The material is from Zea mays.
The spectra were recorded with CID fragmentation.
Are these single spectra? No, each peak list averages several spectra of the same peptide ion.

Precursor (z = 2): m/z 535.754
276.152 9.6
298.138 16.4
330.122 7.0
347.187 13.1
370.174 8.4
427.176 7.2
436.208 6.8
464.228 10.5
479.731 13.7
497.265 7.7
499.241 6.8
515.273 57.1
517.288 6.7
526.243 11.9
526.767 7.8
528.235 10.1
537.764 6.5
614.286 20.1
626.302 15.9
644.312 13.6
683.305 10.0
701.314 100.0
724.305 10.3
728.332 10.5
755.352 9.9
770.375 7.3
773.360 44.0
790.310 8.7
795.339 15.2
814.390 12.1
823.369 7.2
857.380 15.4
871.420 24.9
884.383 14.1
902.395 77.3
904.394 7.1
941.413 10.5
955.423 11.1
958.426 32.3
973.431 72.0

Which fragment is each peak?
276.152 y2+, 298.138 b3+, 330.122 AEE internal, 347.187 y3+, 427.176 b4+, 497.265 y5-H2O+, 515.273 y5+, 626.302 y6-H2O+, 644.312 y6+, 724.305 b7+, 755.352 y7-H2O+, 773.360 y7+, 795.339 b8+, 884.383 y8-H2O+, 902.395 y8+, 955.423 y9-H2O+, 973.431 y9+

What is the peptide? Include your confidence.
PAEEEPAAEK
Probability correct: 0.99
Alternatives: none